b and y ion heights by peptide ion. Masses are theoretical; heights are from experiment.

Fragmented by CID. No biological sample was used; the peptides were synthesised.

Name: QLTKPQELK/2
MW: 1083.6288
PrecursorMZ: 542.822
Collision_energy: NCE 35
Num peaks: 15
242.150 29 b2
260.197 79 y2
343.198 14 b3
413.227 14 b7^2
422.250 7 y7^2
469.769 43 b8^2
471.293 21 b4
478.792 50 y8^2
517.298 21 y4
614.351 100 y5
742.446 14 y6
825.446 64 b7
843.493 86 y7
938.531 43 b8
956.578 43 y8

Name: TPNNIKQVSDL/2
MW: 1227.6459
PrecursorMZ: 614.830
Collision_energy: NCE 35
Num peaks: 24
199.108 44 b2
247.129 10 y2
313.151 7 b3
334.161 15 y3
401.737 5 y7^2
427.194 17 b4
433.229 7 y4
448.253 5 b8^2
458.759 5 y8^2
491.769 5 b9^2
515.780 5 y9^2
540.278 59 b5
549.283 100 b10^2
561.288 22 y5
564.306 44 y10^2
668.373 12 b6
689.383 46 y6
796.431 12 b7
802.467 17 y7
895.500 42 b8
916.510 8 y8
982.532 22 b9
1030.553 8 y9
1097.559 5 b10

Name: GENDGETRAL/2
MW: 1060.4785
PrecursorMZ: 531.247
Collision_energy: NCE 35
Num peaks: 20
187.071 15 b2
203.139 26 y2
301.114 8 b3
359.240 43 y3
381.193 4 y7^2
416.141 47 b4
430.181 17 b8^2
438.215 78 y8^2
460.288 100 y4
465.699 96 b9^2
473.163 6 b5
502.736 5 y9^2
589.330 24 y5
602.205 30 b6
646.352 71 y6
703.253 10 b7
761.379 35 y7
859.354 61 b8
875.422 43 y8
930.391 27 b9

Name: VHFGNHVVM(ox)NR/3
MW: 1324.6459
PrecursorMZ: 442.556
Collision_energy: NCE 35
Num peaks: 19
175.119 2 y1
221.116 2 b4^2
237.135 27 b2
289.162 2 y2
317.671 3 y5^2
346.667 24 b6^2
384.203 7 b3
386.200 4 y6^2
396.201 18 b7^2
436.197 29 y3
471.732 14 y8^2
519.253 2 b9^2
535.266 36 y4
545.267 100 y9^2
555.267 5 b5
576.274 4 b10^2
613.796 10 y10^2
634.334 7 y5
692.326 10 b6

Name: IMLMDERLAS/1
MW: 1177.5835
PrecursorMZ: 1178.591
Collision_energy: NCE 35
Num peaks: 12
446.272 15 y4
489.256 2 b4
575.315 100 y5
604.283 1 b5
690.342 5 y6
733.326 1 b6
821.382 3 y7
889.427 40 b7
934.466 5 y8
1002.511 14 b8
1065.507 2 y9
1073.548 57 b9

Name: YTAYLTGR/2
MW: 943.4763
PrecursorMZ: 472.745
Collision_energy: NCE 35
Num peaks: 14
175.119 2 y1
232.140 6 y2
265.118 39 b2
333.188 20 y3
336.155 6 b3
340.690 2 y6^2
391.214 1 y7^2
446.272 32 y4
499.219 11 b4
609.336 35 y5
612.303 10 b5
680.373 100 y6
713.350 3 b6
781.420 7 y7

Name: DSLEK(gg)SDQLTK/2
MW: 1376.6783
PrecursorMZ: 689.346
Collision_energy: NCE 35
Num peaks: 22
203.066 2 b2
248.160 15 y2
316.150 7 b3
361.245 19 y3
445.193 20 b4
467.254 17 y7^2
489.303 41 y4
509.228 1 b8^2
531.775 28 y8^2
565.770 1 b9^2
588.317 88 y9^2
604.330 37 y5
616.294 2 b10^2
691.362 22 y6
774.363 13 b6
889.390 27 b7
933.500 100 y7
1017.448 13 b8
1062.543 44 y8
1130.532 24 b9
1175.627 4 y9
1231.580 26 b10

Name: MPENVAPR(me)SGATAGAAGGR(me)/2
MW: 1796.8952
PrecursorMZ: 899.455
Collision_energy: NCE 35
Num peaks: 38
358.143 8 b3
373.201 2 y9^2
374.215 2 y4
445.252 1 y5
472.186 3 b4
498.750 3 b9^2
502.273 7 y6
530.286 1 y12^2
571.254 6 b5
573.310 9 y7
578.813 16 y13^2
614.331 9 y14^2
642.292 12 b6
663.865 10 y15^2
674.358 6 y8
677.333 3 b14^2
712.851 26 b15^2
720.887 100 y16^2
739.344 4 b7
745.395 3 y9
748.370 5 b16^2
776.880 9 b17^2
785.408 36 y17^2
802.417 15 y10
833.935 10 y18^2
889.449 33 y11
909.461 3 b8
996.493 7 b9
1053.515 4 b10
1124.552 6 b11
1156.618 3 y13
1225.599 6 b12
1296.636 8 b13
1353.658 7 b14
1424.695 8 b15
1495.732 9 b16
1552.754 5 b17
1609.775 18 b18

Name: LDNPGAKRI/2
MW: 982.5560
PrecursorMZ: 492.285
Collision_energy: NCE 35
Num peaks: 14
229.118 6 b2
272.682 3 y5^2
288.203 4 y2
321.208 24 y6^2
343.161 6 b3
378.230 100 y7^2
416.298 4 y3
426.738 5 b8^2
435.743 50 y8^2
487.335 2 y4
544.357 7 y5
641.409 36 y6
755.452 4 y7
870.479 1 y8

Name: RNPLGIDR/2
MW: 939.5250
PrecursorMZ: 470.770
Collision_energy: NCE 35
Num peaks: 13
175.119 48 y1
230.629 4 y4^2
271.151 11 b2
290.146 2 y2
335.698 1 y6^2
460.251 5 y4
481.288 6 b4
538.310 7 b5
573.336 2 y5
651.394 19 b6
670.388 32 y6
766.421 100 b7
784.431 30 y7